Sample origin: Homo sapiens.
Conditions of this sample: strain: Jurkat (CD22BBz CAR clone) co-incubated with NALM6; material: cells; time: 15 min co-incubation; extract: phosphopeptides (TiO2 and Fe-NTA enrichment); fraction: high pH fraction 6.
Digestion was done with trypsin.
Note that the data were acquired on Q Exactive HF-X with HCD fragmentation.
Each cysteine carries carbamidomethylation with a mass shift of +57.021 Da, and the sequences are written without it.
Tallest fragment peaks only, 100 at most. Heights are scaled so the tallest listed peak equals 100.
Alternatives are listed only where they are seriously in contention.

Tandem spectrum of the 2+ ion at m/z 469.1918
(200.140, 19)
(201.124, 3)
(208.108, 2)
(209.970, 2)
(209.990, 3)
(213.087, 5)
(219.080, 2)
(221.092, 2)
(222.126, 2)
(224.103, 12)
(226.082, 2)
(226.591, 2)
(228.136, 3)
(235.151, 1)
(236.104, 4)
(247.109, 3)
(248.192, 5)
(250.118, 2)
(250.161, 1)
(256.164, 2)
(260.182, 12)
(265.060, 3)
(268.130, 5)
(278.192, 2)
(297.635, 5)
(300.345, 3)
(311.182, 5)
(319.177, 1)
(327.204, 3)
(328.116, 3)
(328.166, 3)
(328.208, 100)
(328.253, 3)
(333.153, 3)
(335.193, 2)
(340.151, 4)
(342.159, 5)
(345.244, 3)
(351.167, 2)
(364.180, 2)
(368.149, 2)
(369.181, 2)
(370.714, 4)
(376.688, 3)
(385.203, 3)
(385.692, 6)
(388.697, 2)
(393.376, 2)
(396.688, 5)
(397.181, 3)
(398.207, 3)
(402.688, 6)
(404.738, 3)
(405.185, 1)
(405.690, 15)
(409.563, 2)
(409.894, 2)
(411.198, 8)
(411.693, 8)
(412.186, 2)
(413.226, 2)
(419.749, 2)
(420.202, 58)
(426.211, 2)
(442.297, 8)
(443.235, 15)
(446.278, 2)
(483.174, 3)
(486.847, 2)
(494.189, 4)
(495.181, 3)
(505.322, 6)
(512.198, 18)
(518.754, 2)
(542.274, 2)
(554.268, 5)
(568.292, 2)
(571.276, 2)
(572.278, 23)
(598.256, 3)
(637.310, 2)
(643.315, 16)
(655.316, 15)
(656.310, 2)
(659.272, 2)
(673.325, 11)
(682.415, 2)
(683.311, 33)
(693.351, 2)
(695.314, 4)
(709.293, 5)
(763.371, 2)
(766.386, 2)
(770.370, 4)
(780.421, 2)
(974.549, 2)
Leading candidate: S[Phospho]PTEDFR[Label:13C(6)] - firm
Formula: C30[13C]6H55N10O17P
Calculated monoisotopic mass: 936.3686 Da
Mass error: +0.5 ppm
Explained intensity: 45%
Backbone bonds with an ion: 5 of 6
Organism: Homo sapiens
Measured neutral mass: 936.369 Da
Annotated peaks: [(328.208, "y2"), (420.202, "prec-H3PO4^2+"), (572.278, "y4"), (512.198, "b5-H3PO4"), (655.316, "y5-H2O"), (443.235, "y3"), (673.325, "y5"), (385.692, "y6^2+"), (554.268, "y4-H2O"), (268.130, "b3-H3PO4"), (311.182, "y2-NH3"), (265.060, "b2"), (376.688, "y6-H2O^2+"), (426.211, "y3-NH3"), (659.272, "b6-H3PO4")]